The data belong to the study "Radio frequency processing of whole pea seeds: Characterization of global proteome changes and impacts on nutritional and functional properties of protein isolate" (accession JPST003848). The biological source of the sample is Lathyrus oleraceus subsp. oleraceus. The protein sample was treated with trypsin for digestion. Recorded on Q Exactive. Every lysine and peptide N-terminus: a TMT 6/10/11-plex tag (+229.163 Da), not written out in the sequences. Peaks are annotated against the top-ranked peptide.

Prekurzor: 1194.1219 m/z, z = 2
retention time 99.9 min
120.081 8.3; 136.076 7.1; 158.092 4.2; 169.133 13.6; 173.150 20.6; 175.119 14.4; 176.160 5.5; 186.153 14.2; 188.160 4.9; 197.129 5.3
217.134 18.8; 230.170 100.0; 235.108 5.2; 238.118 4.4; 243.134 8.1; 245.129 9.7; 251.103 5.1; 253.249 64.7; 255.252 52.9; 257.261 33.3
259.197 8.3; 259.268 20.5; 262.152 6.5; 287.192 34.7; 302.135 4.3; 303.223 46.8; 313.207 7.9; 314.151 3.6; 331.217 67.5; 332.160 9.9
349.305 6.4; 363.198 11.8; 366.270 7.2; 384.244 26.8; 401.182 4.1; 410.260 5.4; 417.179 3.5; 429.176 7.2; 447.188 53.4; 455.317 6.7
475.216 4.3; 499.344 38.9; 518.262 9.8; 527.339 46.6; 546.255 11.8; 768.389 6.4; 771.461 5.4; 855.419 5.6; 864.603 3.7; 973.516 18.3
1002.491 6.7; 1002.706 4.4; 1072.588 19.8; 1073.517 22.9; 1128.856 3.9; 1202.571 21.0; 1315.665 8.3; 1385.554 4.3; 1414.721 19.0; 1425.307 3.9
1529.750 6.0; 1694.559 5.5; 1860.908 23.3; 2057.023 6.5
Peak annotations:
| m/z | ion |
|---|---|
| 175.119 | y1 |
| 262.152 | y2 |
| 363.198 | y3 |
| 768.389 | y6 |
| 855.419 | y7 |
| 1002.491 | y8 |
| 1073.517 | y9 |
| 1202.571 | y10 |
| 1315.665 | y11 |
| 1414.721 | y12 |
| 1529.750 | y13 |
| 1860.908 | y16 |
| 2057.023 | y18 |
| 331.217 | b1 |
| 527.339 | b3 |
| 771.461 | b5 |
| 973.516 | b7 |
| 1072.588 | b8 |
| 158.092 | y1-NH3 |
| 475.216 | y4-NH3 |
| 410.260 | b2-H2O |
| 303.223 | a1 |
| 499.344 | a3 |
| 169.133 | internal-PV-CO |
| 197.129 | internal-PV |
| 217.134 | internal-PF-CO |
| 235.108 | internal-FS |
| 243.134 | internal-IE |
| 245.129 | internal-PF |
| 251.103 | internal-SY |
| 302.135 | internal-SDV |
| 314.151 | internal-PFS-H2O |
| 332.160 | internal-PFS |
| 447.188 | internal-PFSD |
| 546.255 | internal-PFSDV |
| 120.081 | immonium F |
| 136.076 | immonium Y |
| 230.170 | cleaved tag |
Rank 1: TPVPFSDVIEAFSYLETSR
P(correct): 99%
Runners-up: none in contention
PTMs: only the fixed ones | Chemical formula: C107[13C]4H168N23[15N]O34 | Mass error: +1.4 ppm | Matched intensity: 65% | Bonds covered: 14 of 18 | Species: Pisum sativum | Residues whose order the peaks leave open: P2-V3, P4-F5, Y14-E16